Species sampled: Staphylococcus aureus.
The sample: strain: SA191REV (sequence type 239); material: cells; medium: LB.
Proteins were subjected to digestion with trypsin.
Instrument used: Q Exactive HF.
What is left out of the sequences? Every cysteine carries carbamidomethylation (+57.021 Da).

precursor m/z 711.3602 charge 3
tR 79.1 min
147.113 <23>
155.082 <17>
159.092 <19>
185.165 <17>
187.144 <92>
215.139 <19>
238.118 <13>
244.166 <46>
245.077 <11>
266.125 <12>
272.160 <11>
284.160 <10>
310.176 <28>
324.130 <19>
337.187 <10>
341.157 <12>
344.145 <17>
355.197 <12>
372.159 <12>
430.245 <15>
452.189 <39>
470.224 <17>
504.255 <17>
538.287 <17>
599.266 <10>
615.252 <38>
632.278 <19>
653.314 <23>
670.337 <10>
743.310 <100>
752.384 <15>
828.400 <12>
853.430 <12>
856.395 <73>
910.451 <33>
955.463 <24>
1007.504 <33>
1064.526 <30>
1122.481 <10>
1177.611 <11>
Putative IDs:
1. ADHQYQIVIGPGTVDEVYK - 0.99
Formula: C96H146N24O31
Error: +0.1 ppm
Intensity explained: 68%
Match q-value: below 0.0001
Observed mass: 2131.059 Da
Marked peaks:
* 147.113 = y1
* 155.082 = internal-GP
* 245.077 = internal-DE
* 266.125 = internal-HQ
* 310.176 = y2
* 324.130 = b3
* 344.145 = internal-VDE
* 355.197 = internal-PGTV
* 372.159 = b6^2
* 452.189 = b4
* 470.224 = internal-PGTVD
* 504.255 = y9^2
* 538.287 = y4
* 599.266 = internal-PGTVDE
* 615.252 = b5
* 653.314 = y5
* 743.310 = b6
* 752.384 = y6
* 828.400 = a7
* 853.430 = y7
* 856.395 = b7
* 910.451 = y8
* 955.463 = b8
* 1007.504 = y9
* 1064.526 = y10
* 1177.611 = y11